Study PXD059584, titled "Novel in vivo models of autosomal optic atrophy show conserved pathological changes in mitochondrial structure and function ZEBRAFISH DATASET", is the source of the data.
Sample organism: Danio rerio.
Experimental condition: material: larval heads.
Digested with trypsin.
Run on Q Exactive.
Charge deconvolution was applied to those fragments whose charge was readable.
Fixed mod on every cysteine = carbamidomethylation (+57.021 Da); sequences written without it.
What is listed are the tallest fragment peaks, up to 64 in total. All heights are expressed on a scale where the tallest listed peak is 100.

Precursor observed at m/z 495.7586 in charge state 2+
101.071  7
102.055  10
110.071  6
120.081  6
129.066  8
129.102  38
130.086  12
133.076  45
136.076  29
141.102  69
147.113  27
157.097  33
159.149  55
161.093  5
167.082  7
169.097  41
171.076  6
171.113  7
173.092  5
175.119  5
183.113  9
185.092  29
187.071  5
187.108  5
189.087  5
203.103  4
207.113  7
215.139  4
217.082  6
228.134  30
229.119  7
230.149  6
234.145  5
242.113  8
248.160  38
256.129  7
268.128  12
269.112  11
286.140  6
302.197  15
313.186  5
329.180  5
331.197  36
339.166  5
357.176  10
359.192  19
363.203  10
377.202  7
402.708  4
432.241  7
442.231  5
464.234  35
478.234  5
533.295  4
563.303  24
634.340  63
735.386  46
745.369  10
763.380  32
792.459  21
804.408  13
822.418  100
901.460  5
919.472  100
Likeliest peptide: APSTAVSETK (confidence 99%)
Modified residues: none; Molecular formula: C41H71N11O17; Calculated monoisotopic mass: 989.5029 Da; Taxon: Danio rerio; Residues whose order the peaks leave open: none
Ion assignments: 102.055 imm(E), 129.102 y1-H2O, 130.086 y1-NH3, 141.102 a2, 147.113 y1, 157.097 internal PS-CO, 161.093 internal ST-CO, 167.082 internal PS-H2O, 169.097 b2, 171.076 internal ST-H2O, 171.113 internal AV, 173.092 internal TA, 185.092 internal PS, 187.108 internal VS, 189.087 internal ST, 217.082 internal SE, 228.134 a3, 230.149 y2-H2O, 248.160 y2, 256.129 b3, 268.128 internal PST-H2O, 286.140 internal PST, 329.180 a4, 339.166 b4-H2O, 357.176 b4, 359.192 y3-H2O, 377.202 y3, 402.708 y8-H2O++, 464.234 y4, 563.303 y5, 634.340 y6, 735.386 y7, 804.408 y8-H2O, 822.418 y8, 901.460 y9-H2O, 919.472 y9